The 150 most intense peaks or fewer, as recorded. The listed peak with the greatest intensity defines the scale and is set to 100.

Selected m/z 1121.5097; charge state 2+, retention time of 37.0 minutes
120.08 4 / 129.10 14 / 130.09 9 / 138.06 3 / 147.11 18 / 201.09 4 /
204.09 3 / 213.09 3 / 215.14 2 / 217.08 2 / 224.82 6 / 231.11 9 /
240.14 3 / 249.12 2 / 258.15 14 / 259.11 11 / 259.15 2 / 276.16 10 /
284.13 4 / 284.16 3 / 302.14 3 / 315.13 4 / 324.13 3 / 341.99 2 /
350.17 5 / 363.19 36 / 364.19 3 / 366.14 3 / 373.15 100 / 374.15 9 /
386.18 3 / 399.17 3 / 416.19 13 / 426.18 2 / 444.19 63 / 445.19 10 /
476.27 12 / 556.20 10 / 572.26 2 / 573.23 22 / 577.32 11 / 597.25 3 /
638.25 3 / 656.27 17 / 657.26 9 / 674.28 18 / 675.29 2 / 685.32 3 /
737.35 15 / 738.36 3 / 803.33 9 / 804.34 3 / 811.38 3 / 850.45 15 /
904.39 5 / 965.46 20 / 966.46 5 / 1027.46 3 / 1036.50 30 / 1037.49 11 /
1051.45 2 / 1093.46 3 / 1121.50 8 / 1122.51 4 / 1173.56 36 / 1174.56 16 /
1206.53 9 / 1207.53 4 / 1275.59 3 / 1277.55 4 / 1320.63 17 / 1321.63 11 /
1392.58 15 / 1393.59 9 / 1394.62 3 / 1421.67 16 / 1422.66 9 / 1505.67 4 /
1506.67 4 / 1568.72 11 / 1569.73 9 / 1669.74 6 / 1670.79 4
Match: (pyro)-EFNAETFTFHADIC(cam)TLSEK, favoured
Marked peaks:
| m/z | ion |
|---|---|
| 147.11 | y1 |
| 276.16 | y2 |
| 363.19 | y3 |
| 476.27 | y4 |
| 577.32 | y5 |
| 737.35 | y6 |
| 850.45 | y7 |
| 965.46 | y8 |
| 1036.50 | y9 |
| 1173.56 | y10 |
| 1320.63 | y11 |
| 1421.67 | y12 |
| 259.11 | b2 |
| 373.15 | b3 |
| 444.19 | b4 |
| 573.23 | b5 |
| 674.28 | b6 |
| 1206.53 | b10 |
| 1277.55 | b11 |
| 1392.58 | b12 |
| 1505.67 | b13 |
| 129.10 | y1-H2O |
| 130.09 | y1-NH3 |
| 258.15 | y2-H2O |
| 426.18 | b4-H2O |
| 556.20 | b5-NH3 |
| 656.27 | b6-H2O |
| 803.33 | b7-H2O |
| 904.39 | b8-H2O |
| 1051.45 | b9-H2O |
| 231.11 | a2 |
| 416.19 | a4 |
| 201.09 | internal AE |
| 215.14 | internal TL |
| 217.08 | internal SE |
| 249.12 | internal TF |
| 284.13 | internal AET-H2O |
| 302.14 | internal AET |
| 315.13 | internal NAE |
| 324.13 | internal HAD |
| 350.17 | internal TFT |
| 386.18 | internal TFH |
| 120.08 | F immonium |
| 259.15 | y2-H2O isotope |
| 364.19 | y3 isotope |
| 374.15 | b3 isotope |
| 445.19 | b4 isotope |
| 675.29 | b6 isotope |
| 738.36 | y6 isotope |
| 804.34 | b7-H2O isotope |
| 966.46 | y8 isotope |
| 1037.49 | y9 isotope |
| 1174.56 | y10 isotope |
| 1207.53 | b10 isotope |
| 1321.63 | y11 isotope |
| 1393.59 | b12 isotope |
| 1506.67 | b13 isotope |

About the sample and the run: Taxon: Homo sapiens. Recorded for this sample: material: serum; clinical group: HLA-conferred type 1 diabetes risk. Protease for the digest: trypsin. MS/MS on Q Exactive HF, fragmentation by HCD.